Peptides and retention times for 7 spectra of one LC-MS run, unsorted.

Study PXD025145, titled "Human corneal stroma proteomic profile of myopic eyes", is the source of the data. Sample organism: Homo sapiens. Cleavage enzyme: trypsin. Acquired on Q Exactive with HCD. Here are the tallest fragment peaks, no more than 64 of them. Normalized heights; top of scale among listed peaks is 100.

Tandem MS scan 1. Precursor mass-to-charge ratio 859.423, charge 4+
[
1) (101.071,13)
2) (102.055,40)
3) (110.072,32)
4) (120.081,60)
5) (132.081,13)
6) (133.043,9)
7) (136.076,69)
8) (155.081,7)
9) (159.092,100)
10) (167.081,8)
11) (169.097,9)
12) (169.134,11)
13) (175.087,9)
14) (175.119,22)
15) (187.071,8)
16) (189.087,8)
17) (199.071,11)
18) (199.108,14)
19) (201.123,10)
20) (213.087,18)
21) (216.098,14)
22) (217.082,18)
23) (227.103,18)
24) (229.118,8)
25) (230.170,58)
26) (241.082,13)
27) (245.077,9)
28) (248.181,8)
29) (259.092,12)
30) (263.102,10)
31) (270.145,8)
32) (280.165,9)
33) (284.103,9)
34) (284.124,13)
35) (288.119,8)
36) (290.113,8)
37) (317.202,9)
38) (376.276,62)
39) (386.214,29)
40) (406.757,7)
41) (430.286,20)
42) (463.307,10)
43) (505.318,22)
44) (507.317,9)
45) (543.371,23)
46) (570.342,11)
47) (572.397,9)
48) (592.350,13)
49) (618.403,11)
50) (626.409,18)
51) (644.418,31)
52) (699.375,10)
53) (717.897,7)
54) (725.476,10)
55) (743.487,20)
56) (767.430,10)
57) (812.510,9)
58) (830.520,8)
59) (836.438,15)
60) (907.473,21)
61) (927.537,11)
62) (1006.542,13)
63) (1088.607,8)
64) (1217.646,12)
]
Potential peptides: {"(+229.16)-SILTVSEEEWNTGETYTC(+57.02)VVAHEALPNR": 0.99}
Identified fragments: 175.119 (y1), 386.214 (y3), 699.375 (y6), 836.438 (y7), 907.473 (y8), 1006.542 (y9), 317.202 (b1), 430.286 (b2), 543.371 (b3), 644.418 (b4), 743.487 (b5), 830.520 (b6), 1088.607 (b8), 1217.646 (b9), 626.409 (b4-H2O), 725.476 (b5-H2O), 812.510 (b6-H2O), 187.071 (internal GE), 189.087 (internal SE-CO), 199.071 (internal SE-H2O), 201.123 (internal TV), 216.098 (internal NT), 217.082 (internal SE), 241.082 (internal EE-H2O), 259.092 (internal EE), 288.119 (internal TGE), 102.055 (E immonium), 110.072 (H immonium), 133.043 (C(cam) immonium), 136.076 (Y immonium), 159.092 (W immonium), 230.170 (whole tag)
Retention time: 79.4 min

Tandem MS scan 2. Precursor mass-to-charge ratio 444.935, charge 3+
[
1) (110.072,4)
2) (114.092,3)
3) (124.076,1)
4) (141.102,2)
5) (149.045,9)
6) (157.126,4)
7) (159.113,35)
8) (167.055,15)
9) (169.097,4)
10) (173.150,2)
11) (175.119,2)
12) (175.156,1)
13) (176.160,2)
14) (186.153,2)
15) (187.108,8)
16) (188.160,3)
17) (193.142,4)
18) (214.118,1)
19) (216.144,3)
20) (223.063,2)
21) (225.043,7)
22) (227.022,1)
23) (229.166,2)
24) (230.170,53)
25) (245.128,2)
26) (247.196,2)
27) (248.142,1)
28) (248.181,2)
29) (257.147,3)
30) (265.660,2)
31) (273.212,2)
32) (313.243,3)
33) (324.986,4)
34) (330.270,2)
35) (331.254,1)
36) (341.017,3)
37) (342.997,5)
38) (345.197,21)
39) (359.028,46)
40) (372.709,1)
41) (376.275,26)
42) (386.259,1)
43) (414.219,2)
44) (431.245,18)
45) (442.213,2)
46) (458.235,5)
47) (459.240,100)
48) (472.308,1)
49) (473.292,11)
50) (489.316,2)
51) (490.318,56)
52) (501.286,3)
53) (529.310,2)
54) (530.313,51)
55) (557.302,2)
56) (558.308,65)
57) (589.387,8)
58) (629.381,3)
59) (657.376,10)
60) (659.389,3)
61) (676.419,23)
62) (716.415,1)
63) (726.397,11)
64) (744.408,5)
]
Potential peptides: {"(+229.16)-N(+0.98)NVVSVNK(+229.16)": 0.98}
Identified fragments: 376.275 (y1), 490.318 (y2), 589.387 (y3), 676.419 (y4), 345.197 (b1), 459.240 (b2), 558.308 (b3), 657.376 (b4), 744.408 (b5), 472.308 (y2-H2O), 473.292 (y2-NH3), 659.389 (y4-NH3), 442.213 (b2-NH3), 726.397 (b5-H2O), 431.245 (a2), 530.313 (a3), 629.381 (a4), 716.415 (a5), 159.113 (internal VS-CO), 169.097 (internal VS-H2O), 187.108 (internal VS), 214.118 (internal NV), 230.170 (whole tag)
Retention time: 31.7 min

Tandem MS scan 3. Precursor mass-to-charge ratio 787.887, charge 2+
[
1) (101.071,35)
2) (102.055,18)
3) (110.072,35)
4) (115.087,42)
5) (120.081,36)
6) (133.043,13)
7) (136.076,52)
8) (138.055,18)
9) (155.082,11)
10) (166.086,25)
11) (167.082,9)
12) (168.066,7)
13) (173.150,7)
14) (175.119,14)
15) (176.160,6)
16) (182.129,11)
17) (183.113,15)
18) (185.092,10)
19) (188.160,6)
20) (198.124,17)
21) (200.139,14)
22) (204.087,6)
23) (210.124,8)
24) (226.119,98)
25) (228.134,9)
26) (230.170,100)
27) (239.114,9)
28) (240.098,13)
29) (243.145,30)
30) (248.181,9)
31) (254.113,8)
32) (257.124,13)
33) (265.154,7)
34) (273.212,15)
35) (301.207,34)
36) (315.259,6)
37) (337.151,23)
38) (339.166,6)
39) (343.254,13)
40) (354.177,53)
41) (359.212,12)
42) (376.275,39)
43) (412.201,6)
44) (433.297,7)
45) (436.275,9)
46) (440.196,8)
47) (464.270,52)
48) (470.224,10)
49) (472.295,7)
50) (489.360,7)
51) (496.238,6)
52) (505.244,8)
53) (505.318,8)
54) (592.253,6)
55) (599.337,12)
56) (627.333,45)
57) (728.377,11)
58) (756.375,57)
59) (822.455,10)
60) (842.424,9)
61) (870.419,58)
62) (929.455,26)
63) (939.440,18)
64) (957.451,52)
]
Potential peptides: {"(+229.16)-AYYENSPQQVF": 0.99}
Identified fragments: 166.086 (y1), 265.154 (y2), 301.207 (b1), 464.270 (b2), 627.333 (b3), 756.375 (b4), 870.419 (b5), 957.451 (b6), 939.440 (b6-H2O), 273.212 (a1), 436.275 (a2), 599.337 (a3), 728.377 (a4), 842.424 (a5), 929.455 (a6), 354.177 (internal PQQ), 101.071 (Q immonium), 102.055 (E immonium), 120.081 (F immonium), 136.076 (Y immonium), 230.170 (whole tag)
Retention time: 62.1 min

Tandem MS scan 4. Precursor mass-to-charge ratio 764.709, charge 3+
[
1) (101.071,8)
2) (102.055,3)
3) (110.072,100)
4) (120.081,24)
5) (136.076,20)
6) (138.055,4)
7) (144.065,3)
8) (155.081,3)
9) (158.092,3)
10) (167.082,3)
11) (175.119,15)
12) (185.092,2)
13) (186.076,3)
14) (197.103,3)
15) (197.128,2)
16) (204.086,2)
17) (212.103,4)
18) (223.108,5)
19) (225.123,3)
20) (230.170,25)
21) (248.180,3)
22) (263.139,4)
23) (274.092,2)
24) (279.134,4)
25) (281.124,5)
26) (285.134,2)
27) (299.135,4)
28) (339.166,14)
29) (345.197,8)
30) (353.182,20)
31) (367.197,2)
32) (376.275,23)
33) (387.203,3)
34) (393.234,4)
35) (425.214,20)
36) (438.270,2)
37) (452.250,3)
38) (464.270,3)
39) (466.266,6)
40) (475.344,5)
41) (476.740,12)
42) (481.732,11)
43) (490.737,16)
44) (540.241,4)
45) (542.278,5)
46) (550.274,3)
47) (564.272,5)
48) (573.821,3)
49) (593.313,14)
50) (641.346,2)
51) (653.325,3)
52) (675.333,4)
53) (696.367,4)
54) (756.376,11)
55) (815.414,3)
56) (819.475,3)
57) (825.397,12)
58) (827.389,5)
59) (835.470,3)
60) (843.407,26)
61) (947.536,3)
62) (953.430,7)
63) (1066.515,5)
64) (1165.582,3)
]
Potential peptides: {"(+229.16)-YAEYSHFVLGNELN(+0.98)SYR": 0.99}
Identified fragments: 175.119 (y1), 425.214 (y3), 540.241 (y4), 653.325 (y5), 953.430 (y8), 1066.515 (y9), 1165.582 (y10), 393.234 (b1), 464.270 (b2), 593.313 (b3), 756.376 (b4), 843.407 (b5), 490.737 (b6++), 564.272 (b7++), 158.092 (y1-NH3), 825.397 (b5-H2O), 481.732 (b6-H2O++), 815.414 (a5), 285.134 (internal HF), 102.055 (E immonium), 110.072 (H immonium), 120.081 (F immonium), 136.076 (Y immonium), 230.170 (whole tag)
Retention time: 65.4 min

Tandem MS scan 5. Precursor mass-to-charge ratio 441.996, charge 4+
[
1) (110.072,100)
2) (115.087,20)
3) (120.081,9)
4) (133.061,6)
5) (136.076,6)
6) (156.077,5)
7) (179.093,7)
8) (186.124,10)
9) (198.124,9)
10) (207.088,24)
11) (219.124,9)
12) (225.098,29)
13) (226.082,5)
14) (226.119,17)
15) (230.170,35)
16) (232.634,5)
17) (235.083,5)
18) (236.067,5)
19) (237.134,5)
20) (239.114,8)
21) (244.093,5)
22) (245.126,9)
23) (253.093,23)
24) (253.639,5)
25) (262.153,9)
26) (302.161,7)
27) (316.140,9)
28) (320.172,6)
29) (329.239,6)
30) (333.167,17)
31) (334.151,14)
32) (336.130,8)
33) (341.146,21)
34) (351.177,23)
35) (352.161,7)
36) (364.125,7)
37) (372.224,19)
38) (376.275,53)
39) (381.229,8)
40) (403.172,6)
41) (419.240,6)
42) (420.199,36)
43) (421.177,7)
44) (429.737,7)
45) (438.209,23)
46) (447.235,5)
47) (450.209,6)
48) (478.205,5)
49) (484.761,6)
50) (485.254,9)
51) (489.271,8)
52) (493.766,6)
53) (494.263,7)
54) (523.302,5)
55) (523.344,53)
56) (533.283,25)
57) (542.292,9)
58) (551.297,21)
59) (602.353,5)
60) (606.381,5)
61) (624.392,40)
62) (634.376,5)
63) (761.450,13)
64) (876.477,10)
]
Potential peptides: {"NVHSILPQDHTFK(+229.16)": 0.99}
Identified fragments: 376.275 (y1), 523.344 (y2), 624.392 (y3), 761.450 (y4), 381.229 (y4++), 876.477 (y5), 351.177 (b3), 438.209 (b4), 551.297 (b5), 606.381 (y3-H2O), 372.224 (y4-H2O++), 429.737 (y5-H2O++), 493.766 (y6-H2O++), 494.263 (y6-NH3++), 542.292 (y7-H2O++), 333.167 (b3-H2O), 334.151 (b3-NH3), 420.199 (b4-H2O), 533.283 (b5-H2O), 186.124 (a2), 523.302 (a5), 198.124 (internal PQ-CO), 207.088 (internal HS-H2O), 225.098 (internal HS), 226.119 (internal PQ), 237.134 (internal VH), 239.114 (internal HT), 244.093 (internal QD), 253.093 (internal DH), 341.146 (internal PQD), 478.205 (internal PQDH), 110.072 (H immonium), 120.081 (F immonium), 230.170 (whole tag)
Retention time: 30.2 min

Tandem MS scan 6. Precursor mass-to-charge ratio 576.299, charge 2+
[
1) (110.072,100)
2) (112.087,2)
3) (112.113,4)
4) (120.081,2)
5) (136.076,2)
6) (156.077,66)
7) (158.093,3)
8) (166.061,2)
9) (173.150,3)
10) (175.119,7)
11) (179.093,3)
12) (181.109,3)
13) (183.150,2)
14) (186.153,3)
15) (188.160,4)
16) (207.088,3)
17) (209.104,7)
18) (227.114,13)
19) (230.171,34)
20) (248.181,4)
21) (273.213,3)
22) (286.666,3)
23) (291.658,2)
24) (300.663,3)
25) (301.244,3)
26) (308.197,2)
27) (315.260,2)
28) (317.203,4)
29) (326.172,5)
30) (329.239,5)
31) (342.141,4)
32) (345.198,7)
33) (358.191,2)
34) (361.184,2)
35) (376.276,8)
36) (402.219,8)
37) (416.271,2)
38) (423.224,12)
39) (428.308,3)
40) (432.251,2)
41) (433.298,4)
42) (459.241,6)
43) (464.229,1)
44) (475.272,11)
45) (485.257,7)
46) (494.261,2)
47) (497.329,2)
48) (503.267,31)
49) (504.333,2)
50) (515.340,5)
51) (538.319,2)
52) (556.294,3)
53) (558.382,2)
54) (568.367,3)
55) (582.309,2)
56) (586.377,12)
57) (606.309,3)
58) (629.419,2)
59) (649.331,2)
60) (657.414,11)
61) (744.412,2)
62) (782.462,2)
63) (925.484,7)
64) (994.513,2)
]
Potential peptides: {"(+229.16)-DGTPPIDAH": 0.99}
Identified fragments: 156.077 (y1), 227.114 (y2), 342.141 (y3), 649.331 (y6), 345.198 (b1), 402.219 (b2), 503.267 (b3), 925.484 (b7), 209.104 (y2-H2O), 485.257 (b3-H2O), 582.309 (b4-H2O), 317.203 (a1), 475.272 (a3), 308.197 (internal PPI), 326.172 (internal PID), 423.224 (internal PPID), 494.261 (internal PPIDA), 110.072 (H immonium), 230.171 (whole tag)
Retention time: 21.5 min

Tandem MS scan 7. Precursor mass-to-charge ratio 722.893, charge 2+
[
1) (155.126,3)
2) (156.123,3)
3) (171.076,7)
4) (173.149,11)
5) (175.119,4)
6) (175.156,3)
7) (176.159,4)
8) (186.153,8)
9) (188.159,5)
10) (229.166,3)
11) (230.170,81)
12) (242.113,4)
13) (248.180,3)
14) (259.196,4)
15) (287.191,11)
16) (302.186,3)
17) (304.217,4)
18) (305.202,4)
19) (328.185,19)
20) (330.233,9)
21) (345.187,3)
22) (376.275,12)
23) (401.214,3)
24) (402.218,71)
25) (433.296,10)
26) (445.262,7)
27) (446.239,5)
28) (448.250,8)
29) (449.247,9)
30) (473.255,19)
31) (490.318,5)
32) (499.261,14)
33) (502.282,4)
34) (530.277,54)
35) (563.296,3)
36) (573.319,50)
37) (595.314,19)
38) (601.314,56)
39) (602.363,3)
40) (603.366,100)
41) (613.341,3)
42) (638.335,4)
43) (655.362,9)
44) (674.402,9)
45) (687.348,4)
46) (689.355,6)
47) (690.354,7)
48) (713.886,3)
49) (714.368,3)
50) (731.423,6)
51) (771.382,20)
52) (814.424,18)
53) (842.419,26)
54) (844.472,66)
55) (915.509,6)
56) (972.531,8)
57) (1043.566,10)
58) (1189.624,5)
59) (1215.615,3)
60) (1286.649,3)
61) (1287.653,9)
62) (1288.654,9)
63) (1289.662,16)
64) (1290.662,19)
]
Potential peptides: {"(+229.16)-GDAGAP(+15.99)GAP(+15.99)GGK(+229.16)": 0.90}
Identified fragments: 376.275 (y1), 433.296 (y2), 490.318 (y3), 603.366 (y4), 674.402 (y5), 731.423 (y6), 844.472 (y7), 915.509 (y8), 972.531 (y9), 1043.566 (y10), 287.191 (b1), 402.218 (b2), 473.255 (b3), 530.277 (b4), 601.314 (b5), 714.368 (b6), 771.382 (b7), 842.419 (b8), 259.196 (a1), 445.262 (a3), 502.282 (a4), 573.319 (a5), 814.424 (a8), 713.886 (precursor-H2O++), 171.076 (internal P(+15.99)G), 242.113 (internal GAP(+15.99)), 230.170 (whole tag)
Retention time: 12.4 min